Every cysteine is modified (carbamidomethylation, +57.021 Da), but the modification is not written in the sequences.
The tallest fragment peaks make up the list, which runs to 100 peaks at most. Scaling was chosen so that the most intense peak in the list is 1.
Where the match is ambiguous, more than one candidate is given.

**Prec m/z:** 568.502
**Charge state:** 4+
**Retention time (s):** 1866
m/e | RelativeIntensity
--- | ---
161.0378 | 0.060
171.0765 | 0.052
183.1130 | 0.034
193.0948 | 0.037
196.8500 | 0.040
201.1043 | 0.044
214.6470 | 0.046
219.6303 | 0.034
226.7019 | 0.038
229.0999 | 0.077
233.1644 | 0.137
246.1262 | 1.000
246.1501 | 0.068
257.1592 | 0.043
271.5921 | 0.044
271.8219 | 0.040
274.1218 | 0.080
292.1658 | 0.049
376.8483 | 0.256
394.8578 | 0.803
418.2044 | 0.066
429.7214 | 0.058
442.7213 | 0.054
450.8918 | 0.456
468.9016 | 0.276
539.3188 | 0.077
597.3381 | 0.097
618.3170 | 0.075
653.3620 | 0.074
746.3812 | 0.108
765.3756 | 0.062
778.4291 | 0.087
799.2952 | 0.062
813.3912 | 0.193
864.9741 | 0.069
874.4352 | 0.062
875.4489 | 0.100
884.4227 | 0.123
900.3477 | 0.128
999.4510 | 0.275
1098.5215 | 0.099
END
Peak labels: a2 = 246.1262, b2 = 274.1218, y7(2+) = 442.7213, y4 = 539.3188, y5 = 653.3620, y6 = 813.3912, y7 = 884.4227, y8 = 999.4510, y9 = 1098.5215
Peptide call: CITDGTHCVEVDACNTYKK (0.90)
Chemical formula: C92H147N27O34S3
Intensity explained: 35%
Backbone bonds with an ion: 7 of 18
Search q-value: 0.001
Measured neutral mass: 2269.979 Da
Order not fixed by the main ion series: C1-I2, T3-E10, T16-K19

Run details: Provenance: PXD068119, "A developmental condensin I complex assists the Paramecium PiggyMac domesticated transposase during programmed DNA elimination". Sample species: Paramecium tetraurelia. The protease here was trypsin. Which instrument? timsTOF Pro 2.